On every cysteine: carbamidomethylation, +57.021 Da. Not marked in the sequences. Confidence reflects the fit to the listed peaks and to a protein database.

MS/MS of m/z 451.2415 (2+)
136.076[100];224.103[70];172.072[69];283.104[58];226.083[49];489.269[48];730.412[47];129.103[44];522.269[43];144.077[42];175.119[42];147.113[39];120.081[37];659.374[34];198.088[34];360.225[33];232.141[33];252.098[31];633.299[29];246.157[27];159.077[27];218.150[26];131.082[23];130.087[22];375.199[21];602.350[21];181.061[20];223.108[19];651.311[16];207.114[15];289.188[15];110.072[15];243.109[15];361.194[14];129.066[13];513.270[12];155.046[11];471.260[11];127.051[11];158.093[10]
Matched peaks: 147.113 -> y1 +K, 218.150 -> y2 +A, 289.188 -> y3 +A, 360.225 -> y4 +A, 489.269 -> y5 +E, 602.350 -> y6 +L, 659.374 -> y7 +G, 730.412 -> y8 +A, 172.072 -> b1 +(carb)-Q, 243.109 -> b2 +A, 129.103 -> y1-H2O, 130.087 -> y1-NH3, 471.260 -> y5-H2O, 226.083 -> b2-NH3, 283.104 -> b3-NH3, 144.077 -> a1, 129.066 -> internal-AG
Top hit: (carb)-QAGLEAAAK
Match probability: 0.99
Calculated monoisotopic mass: 900.4665 Da; Precursor error: +2.2 ppm; From protein: E3 ubiquitin/ISG15 ligase TRIM25 (TRIM25, Q14258)

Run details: Sample source (organism): Homo sapiens. Conditions of this sample: strain: HEK293T; material: cells; method: Q Exactive, data-dependent MS/MS. The peptides come from proteins digested with trypsin. Method used for fragmentation: HCD.